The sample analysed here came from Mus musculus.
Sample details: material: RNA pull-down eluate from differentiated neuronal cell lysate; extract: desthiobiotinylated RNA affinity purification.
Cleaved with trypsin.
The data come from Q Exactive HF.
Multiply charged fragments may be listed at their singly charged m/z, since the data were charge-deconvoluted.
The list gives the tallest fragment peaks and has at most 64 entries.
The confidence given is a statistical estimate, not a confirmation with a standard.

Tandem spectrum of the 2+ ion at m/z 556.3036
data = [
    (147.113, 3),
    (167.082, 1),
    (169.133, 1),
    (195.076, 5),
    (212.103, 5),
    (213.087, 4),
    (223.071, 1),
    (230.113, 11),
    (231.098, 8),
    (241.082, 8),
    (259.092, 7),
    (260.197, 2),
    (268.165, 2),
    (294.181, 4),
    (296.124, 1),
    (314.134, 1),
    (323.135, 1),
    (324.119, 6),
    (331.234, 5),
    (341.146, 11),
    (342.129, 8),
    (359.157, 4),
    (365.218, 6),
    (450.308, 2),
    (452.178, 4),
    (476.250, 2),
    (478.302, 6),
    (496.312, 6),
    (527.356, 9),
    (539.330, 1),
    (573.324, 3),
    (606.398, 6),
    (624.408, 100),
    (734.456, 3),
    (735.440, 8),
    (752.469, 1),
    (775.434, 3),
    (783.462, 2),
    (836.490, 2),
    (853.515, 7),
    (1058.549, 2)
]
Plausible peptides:
#1 EETQPPVALK [99%]
PTMs: none | Calculated mass: 1110.5921 Da | Precursor error: +0.5 ppm | Explained intensity: 79% | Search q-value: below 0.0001 | From protein: SERPINE1 mRNA-binding protein 1 (Serbp1, Q9CY58) | Organism: Mus musculus | Order not shown by the fragments: P6-V7
Explained peaks: 147.113 y1 +K, 260.197 y2 +L, 331.234 y3 +A, 527.356 y5 +PV, 624.408 y6 +P, 752.469 y7 +Q, 853.515 y8 +T, 259.092 b2 +EE, 735.440 y7-NH3, 836.490 y8-NH3, 241.082 b2-H2O, 342.129 b3-H2O, 231.098 a2, 212.103 internal-TQ-H2O, 230.113 internal-TQ, 268.165 internal-PVA, 294.181 internal-PPV, 341.146 internal-ETQ-H2O, 359.157 internal-ETQ, 365.218 internal-PPVA, 478.302 internal-PPVAL